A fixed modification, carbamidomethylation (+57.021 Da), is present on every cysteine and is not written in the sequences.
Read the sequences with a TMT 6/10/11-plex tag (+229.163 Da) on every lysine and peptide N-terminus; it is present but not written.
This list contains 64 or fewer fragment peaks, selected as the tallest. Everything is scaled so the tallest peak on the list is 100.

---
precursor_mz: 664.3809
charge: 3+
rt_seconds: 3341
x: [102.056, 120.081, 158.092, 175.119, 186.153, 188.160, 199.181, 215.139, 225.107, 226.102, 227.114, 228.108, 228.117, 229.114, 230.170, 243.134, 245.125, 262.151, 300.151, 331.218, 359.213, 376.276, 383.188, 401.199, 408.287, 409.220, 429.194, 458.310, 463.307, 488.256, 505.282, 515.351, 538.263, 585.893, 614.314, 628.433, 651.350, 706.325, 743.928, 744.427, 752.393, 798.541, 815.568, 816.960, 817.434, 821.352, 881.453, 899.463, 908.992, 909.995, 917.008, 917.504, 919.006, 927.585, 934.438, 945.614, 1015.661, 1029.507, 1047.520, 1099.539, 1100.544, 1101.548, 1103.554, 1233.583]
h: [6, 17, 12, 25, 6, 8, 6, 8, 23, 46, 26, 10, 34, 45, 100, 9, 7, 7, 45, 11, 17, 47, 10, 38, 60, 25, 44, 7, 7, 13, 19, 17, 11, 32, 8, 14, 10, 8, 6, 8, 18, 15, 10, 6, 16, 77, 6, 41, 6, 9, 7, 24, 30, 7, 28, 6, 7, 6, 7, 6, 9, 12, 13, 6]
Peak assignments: [(376.276, "y1 +K"), (815.568, "y5"), (408.287, "y5(2+)"), (585.893, "y8(2+) +IIE"), (816.960, "y11(2+) +EW[+31.9898]D"), (359.213, "b1 +E"), (488.256, "b2 +E"), (706.325, "b3 +W[+31.9898]"), (821.352, "b4 +D"), (934.438, "b5 +I"), (1047.520, "b6 +I"), (1233.583, "b8 +EG"), (515.351, "y2-NH3"), (628.433, "y3-NH3"), (798.541, "y5-NH3"), (927.585, "y6-NH3"), (743.928, "y10-NH3(2+)"), (1029.507, "b6-H2O"), (331.218, "a1"), (102.056, "Imm-E"), (230.170, "intact tag"), (744.427, "y10-NH3(2+)+i")]
Ranked matches:
1. EEW[+31.9898]DIIEGLIRK | 0.90
Molecular formula: C84[13C]8H149N19[15N]2O27 | Monoisotopic mass: 1990.1141 Da | Mass error: +3.4 ppm | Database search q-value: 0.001 | Protein: 2,4-dienoyl-CoA reductase [(3E)-enoyl-CoA-producing], mitochondrial (Decr1, Q9CQ62) | Location: 320-331 | Species: Mus musculus | Measured neutral mass: 1990.121 Da

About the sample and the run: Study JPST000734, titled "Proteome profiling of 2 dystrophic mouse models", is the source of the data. The sample derives from Mus musculus. Sample details: strain: C57BL/6 background; material: tibialis anterior muscle; health: mixed: healthy and Duchenne muscular dystrophy models; time: 80 weeks of age; multiplexed genotypes: wild type, mdx, mdx52 (3 mice each); fraction: IEF fraction 45. Proteins were digested with trypsin. Acquisition details: instrument Q Exactive, fragmentation HCD.